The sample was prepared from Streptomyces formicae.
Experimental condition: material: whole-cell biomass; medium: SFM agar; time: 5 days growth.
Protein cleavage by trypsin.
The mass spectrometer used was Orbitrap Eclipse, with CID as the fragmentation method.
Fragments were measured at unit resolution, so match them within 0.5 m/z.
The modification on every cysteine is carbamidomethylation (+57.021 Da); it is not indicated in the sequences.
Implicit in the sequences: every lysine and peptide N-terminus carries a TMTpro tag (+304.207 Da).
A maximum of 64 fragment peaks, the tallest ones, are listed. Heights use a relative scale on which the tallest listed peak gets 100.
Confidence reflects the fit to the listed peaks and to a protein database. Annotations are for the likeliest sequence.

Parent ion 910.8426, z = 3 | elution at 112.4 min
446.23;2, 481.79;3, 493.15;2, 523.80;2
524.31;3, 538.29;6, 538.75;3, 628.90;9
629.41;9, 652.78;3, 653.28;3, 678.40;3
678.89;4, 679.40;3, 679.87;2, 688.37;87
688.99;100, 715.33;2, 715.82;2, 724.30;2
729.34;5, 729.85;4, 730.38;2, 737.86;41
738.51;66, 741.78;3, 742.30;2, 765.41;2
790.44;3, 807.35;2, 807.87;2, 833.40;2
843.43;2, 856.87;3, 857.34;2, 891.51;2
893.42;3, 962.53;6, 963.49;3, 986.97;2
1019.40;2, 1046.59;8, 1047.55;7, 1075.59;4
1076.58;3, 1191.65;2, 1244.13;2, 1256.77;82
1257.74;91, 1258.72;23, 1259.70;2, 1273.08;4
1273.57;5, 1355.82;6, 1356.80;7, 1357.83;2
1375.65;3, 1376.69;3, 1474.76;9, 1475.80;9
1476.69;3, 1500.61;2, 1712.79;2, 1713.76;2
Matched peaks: y7 = 765.41, y10 +PAI = 1046.59, y10++ = 523.80, y12 +PL = 1256.77, y12++ = 628.90, y13 +V = 1355.82, y13++ = 678.89, b5 = 891.51, b6 +A = 962.53, b7 +I = 1075.59, b10 +DNA = 1375.65, b10++ = 688.37, b11 +V = 1474.76, b11++ = 737.86, b6 isotope = 963.49, b7 isotope = 1076.58, b11 isotope = 1475.80
Interpretation: WTVEAAIDNAVPLPAITASLFAR
Confidence in the match: 90%
PTMs: only the fixed ones
Matched intensity: 41%
Backbone bonds with an ion: 7 of 22
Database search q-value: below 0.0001